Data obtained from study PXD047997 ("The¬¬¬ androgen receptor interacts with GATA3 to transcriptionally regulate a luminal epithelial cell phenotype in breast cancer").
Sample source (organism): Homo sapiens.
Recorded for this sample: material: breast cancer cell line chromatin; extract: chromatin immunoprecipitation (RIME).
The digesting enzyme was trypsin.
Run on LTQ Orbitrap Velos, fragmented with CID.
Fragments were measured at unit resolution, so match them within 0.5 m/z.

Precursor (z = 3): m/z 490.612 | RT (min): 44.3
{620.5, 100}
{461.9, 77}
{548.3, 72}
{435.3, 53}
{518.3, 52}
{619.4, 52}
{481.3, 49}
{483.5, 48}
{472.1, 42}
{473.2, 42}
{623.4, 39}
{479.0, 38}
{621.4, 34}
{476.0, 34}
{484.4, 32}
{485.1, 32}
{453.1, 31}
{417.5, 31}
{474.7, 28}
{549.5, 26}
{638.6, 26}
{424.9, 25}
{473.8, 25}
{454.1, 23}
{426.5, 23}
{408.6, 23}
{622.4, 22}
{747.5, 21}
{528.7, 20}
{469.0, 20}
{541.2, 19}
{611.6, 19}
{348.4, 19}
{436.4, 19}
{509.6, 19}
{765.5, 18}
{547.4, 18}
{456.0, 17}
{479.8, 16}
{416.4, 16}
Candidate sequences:
#1 GHKDAITQALFLR: high
PTMs: none | Calculated monoisotopic mass: 1468.8150 Da | Matched intensity: 38% | From protein: WD repeat-containing protein 3 (WDR3, Q9UNX4) | Organism: Homo sapiens | Measured neutral mass: 1468.814 Da
Peaks accounted for:
* 424.9 = y7 2+
* 426.5 = b8 2+
* 435.3 = y3
* 436.4 = y3 M+1
* 461.9 = b9 2+
* 481.3 = y8 2+
* 518.3 = b10 2+
* 548.3 = y4
* 549.5 = y4 M+1
* 619.4 = y5
* 638.6 = y11 2+
* 747.5 = y6